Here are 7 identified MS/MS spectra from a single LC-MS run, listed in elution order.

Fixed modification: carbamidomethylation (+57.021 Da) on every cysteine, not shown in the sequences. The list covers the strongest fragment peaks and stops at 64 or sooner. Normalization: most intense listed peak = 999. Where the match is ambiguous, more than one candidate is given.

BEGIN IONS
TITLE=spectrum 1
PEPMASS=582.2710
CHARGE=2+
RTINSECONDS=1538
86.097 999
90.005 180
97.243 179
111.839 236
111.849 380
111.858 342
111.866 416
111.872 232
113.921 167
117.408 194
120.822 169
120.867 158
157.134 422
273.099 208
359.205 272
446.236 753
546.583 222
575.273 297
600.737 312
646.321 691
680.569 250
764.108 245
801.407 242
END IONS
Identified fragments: 86.10 = imm. L/I, 157.13 = a(2), 359.21 = y(3), 446.24 = y(4), 575.27 = y(5), 646.32 = y(6)
Best hit: LADAM[+15.9949]AESPSR, probability 90%
Intensity explained: 45%
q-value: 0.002

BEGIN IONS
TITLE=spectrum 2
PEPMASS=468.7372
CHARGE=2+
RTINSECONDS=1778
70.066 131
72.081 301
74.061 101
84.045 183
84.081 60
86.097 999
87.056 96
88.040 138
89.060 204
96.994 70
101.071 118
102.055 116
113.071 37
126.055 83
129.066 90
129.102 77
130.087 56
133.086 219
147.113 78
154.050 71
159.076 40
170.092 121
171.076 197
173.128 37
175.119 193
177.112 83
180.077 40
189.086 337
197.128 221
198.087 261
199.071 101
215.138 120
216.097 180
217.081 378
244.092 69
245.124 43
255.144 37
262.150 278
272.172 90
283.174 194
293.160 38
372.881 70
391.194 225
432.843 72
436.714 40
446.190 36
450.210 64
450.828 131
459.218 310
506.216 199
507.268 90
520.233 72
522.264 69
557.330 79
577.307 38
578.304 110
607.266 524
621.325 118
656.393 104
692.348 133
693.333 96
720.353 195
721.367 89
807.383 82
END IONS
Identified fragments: 72.08 = imm. V, 84.05 = imm. E-18, 84.08 = imm. K-17, 102.06 = imm. E, 129.10 = y(1)-18, 130.09 = y(1)-17, 147.11 = y(1), 189.09 = a(2), 199.07 = b(2)-18, 217.08 = b(2), 522.26 = y(4), 557.33 = y(5)-64, 621.33 = y(5), 656.39 = y(6)-64
Best hit: SEVVEM[+15.9949]VK, probability 98%
Intensity explained: 22%
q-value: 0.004

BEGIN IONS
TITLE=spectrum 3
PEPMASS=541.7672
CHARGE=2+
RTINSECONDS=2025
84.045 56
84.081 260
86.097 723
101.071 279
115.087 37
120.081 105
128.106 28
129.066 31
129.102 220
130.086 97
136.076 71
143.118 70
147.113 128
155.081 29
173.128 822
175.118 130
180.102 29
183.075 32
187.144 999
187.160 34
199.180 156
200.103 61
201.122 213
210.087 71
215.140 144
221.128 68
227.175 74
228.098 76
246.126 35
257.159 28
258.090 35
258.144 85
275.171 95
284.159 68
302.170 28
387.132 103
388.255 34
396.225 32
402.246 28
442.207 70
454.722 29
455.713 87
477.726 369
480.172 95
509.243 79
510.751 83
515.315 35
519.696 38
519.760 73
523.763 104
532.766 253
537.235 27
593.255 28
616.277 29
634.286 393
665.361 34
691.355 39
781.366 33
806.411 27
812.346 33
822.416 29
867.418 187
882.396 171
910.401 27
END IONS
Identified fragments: 84.05 = imm. E-18, 84.08 = imm. K-17, 120.08 = imm. F, 129.10 = y(1)-18, 130.09 = y(1)-17, 147.11 = y(1), 173.13 = a(2), 201.12 = b(2), 284.16 = b(3)-18, 302.17 = b(3), 387.13 = int. PCE, 532.77 = precursor-18^2+, 537.24 = y(4), 616.28 = y(5)-18, 634.29 = y(5), 781.37 = y(6), 882.40 = y(7)
Best hit: TVTFPCETK, probability 98%
Intensity explained: 38%
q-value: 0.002

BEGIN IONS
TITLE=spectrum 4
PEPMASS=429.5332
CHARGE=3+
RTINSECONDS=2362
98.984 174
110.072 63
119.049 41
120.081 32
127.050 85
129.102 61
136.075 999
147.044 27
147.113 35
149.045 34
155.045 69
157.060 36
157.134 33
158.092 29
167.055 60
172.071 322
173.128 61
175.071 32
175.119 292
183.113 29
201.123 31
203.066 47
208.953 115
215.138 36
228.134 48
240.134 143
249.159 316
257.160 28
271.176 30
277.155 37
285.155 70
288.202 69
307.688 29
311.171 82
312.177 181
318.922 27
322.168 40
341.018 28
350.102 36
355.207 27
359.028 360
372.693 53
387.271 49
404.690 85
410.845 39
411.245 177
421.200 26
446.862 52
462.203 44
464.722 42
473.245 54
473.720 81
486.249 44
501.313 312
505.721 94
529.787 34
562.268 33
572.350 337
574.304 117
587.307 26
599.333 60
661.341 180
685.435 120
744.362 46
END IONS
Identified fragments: 110.07 = imm. H, 136.08 = imm. Y, 158.09 = y(1)-17, 173.13 = int. LS-28, 175.07 = int. SD-28, 175.12 = y(1), 183.11 = int. LS-18, 201.12 = int. LS, 203.07 = int. SD, 249.16 = a(2), 277.16 = b(2), 312.18 = y(2), 322.17 = y(5)-18^2+, 350.10 = int. SDM[+15.9949], 372.69 = y(6)-64^2+, 404.69 = y(6)^2+, 411.25 = y(3), 462.20 = y(7)^2+, 473.72 = y(8)-64^2+, 505.72 = y(8)^2+, 562.27 = y(9)^2+, 574.30 = y(4), 661.34 = y(5)
Best hit: YLSDM[+15.9949]SYVHR, probability 99%
Intensity explained: 48%
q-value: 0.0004

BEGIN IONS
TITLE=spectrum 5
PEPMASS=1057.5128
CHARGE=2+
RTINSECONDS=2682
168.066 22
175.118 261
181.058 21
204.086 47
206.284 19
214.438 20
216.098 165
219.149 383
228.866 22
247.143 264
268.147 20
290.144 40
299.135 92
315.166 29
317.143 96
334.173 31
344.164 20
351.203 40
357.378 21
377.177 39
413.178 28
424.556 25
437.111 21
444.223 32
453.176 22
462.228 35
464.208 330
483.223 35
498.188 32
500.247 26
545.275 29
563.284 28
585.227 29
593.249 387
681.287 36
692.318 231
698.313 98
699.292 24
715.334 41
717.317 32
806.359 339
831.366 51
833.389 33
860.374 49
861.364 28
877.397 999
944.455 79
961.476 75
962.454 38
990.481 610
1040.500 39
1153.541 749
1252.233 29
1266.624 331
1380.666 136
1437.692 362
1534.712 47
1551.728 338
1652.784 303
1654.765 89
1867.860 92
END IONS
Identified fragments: 175.12 = y(1), 216.10 = int. SQ, 219.15 = a(2), 247.14 = b(2), 290.14 = y(2), 299.14 = int. SQT-18, 315.17 = int. VSQ, 317.14 = int. SQT, 334.17 = b(3), 377.18 = y(3), 444.22 = b(4)-18, 462.23 = b(4), 464.21 = y(4), 545.28 = b(5)-18, 563.28 = b(5), 593.25 = y(5), 692.32 = y(6), 717.32 = b(7)-17, 806.36 = y(7), 831.37 = b(8)-17, 860.37 = y(8)-17, 877.40 = y(8), 961.48 = b(9), 990.48 = y(9), 1153.54 = y(10), 1266.62 = y(11), 1380.67 = y(12), 1437.69 = y(13), 1534.71 = y(14)-17, 1551.73 = y(14), 1652.78 = y(15), 1867.86 = y(17)
Best hit: FVSQTNGNLYIANVESSDR, probability 99%
Intensity explained: 87%
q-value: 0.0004

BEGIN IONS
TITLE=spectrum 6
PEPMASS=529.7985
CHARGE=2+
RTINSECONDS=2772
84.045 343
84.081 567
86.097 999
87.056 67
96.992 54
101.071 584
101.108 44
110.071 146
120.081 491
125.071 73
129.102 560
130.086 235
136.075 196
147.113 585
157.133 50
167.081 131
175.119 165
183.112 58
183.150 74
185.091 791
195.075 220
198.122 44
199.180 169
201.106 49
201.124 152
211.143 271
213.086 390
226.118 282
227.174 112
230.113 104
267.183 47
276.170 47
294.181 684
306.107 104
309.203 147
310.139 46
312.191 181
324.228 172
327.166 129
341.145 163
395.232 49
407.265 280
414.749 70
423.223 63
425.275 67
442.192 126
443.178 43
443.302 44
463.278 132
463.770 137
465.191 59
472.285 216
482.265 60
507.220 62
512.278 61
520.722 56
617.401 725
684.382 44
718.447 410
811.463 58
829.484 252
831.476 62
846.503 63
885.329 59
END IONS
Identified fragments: 84.05 = imm. Q-17, 84.08 = imm. K-17, 86.10 = imm. L/I, 101.07 = imm. Q, 101.11 = imm. K, 120.08 = imm. F, 129.10 = y(1)-18, 130.09 = y(1)-17, 147.11 = y(1), 183.15 = int. PL-28, 185.09 = a(2), 195.08 = b(2)-18, 198.12 = int. PQ-28, 199.18 = int. LI-28, 211.14 = int. PL, 213.09 = b(2), 226.12 = int. PQ, 227.17 = int. LI, 230.11 = int. QT, 276.17 = y(2)-18, 294.18 = y(2), 309.20 = y(5)^2+, 312.19 = int. TPL, 324.23 = int. PLI, 327.17 = int. PQT, 341.15 = b(3), 407.27 = y(3), 414.75 = y(7)-18^2+, 425.28 = int. TPLI, 442.19 = b(4), 463.28 = y(8)-18^2+, 463.77 = y(8)-17^2+, 472.29 = y(8)^2+, 617.40 = y(5), 718.45 = y(6), 829.48 = y(7)-17, 846.50 = y(7)
Best hit: DPQTPLIFK, probability 99%
Intensity explained: 84%
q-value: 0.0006

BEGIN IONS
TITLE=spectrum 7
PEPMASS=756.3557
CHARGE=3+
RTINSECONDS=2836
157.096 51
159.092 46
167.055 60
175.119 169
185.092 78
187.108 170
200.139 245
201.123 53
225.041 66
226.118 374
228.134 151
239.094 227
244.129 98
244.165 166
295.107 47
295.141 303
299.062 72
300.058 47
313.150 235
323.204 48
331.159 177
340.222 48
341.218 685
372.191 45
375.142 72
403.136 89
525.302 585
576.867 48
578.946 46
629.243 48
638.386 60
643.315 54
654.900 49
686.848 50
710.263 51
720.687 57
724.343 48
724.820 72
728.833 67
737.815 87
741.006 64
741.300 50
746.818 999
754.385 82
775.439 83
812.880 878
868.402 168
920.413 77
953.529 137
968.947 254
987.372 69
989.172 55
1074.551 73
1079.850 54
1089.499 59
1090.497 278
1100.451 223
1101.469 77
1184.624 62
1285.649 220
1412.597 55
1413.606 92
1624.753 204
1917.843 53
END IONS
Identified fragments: 157.10 = int. SP-28, 159.09 = imm. W, 185.09 = int. SP, 187.11 = int. SV, 226.12 = b(3)-18, 244.13 = b(3), 244.17 = y(2), 313.15 = b(4)-18, 331.16 = b(4), 341.22 = y(3), 525.30 = y(5), 638.39 = y(6), 728.83 = y(12)^2+, 775.44 = y(7), 812.88 = y(14)^2+, 868.40 = b(10), 920.41 = b(17)^2+, 968.95 = y(17)^2+, 1624.75 = y(14)
Best hit: GSVSPSQPAGDCWYHIPSPPK, probability 99%
Intensity explained: 47%
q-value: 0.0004

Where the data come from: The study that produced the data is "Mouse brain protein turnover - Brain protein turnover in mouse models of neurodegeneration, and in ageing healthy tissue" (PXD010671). Sample organism: Mus musculus. The study combines metabolic labelling of live mice with heavy lysine (K6) and proteomic profiling to measure protein turnover and abundance in brain and spinal cord. Mouse models of neurodegeneration (TgCRND8, App NL-F knockin, SOD1-G93A) at presymptomatic and symptomatic ages are compared with age-matched wild-type mice, and ageing wild-type mice are also compared. Mice fed 13C6-lysine diet for 6-8 days; tissue fractionated, proteins detergent-extracted, SDS-PAGE, 16 gel slices in-gel trypsin digested; nanoLC C18 120 min gradient, Q Exactive Plus DDA HCD; SILAM turnover and label-free quantification in MaxQuant. Experimental condition: medium: heavy lysine (13C6-lysine) diet. Protease: trypsin. The fragments were produced by HCD.